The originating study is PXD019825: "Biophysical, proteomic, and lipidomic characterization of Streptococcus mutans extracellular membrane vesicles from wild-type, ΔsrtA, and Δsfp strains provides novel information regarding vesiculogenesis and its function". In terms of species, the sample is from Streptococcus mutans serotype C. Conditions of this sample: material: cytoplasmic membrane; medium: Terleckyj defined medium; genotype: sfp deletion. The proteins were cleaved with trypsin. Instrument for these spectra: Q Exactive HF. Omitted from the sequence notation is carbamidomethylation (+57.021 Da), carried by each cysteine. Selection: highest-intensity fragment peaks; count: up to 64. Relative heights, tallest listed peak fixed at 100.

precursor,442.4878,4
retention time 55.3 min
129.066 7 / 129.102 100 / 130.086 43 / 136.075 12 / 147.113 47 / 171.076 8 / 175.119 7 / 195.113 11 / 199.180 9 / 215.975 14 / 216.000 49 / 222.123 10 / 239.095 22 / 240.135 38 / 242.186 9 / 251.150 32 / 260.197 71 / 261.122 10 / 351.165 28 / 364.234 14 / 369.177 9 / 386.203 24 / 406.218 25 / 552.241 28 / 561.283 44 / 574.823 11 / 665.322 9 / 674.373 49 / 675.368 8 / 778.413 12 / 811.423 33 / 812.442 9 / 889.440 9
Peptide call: EKEQSQLIHLADDLK (highly likely)
Mods: none | Elemental formula: C76H127N21O27 | Monoisotopic mass: 1765.9210 Da | Mass error: +0.6 ppm | Species: Streptococcus mutans | Neutral mass: 1765.922 Da | Residues the ladder does not order: E1-I8, A11-D13
Labelled peaks:
- y1-H2O, 129.10
- y1-NH3, 130.09
- y1, 147.11
- b2-H2O, 240.14
- y2-H2O, 242.19
- int. IH, 251.15
- y2, 260.20
- int. LIH, 364.23
- b3-H2O, 369.18
- int. KEQ, 386.20
- y7^2+, 406.22
- y5, 561.28
- y10-NH3^2+, 574.82
- y6, 674.37
- y7, 811.42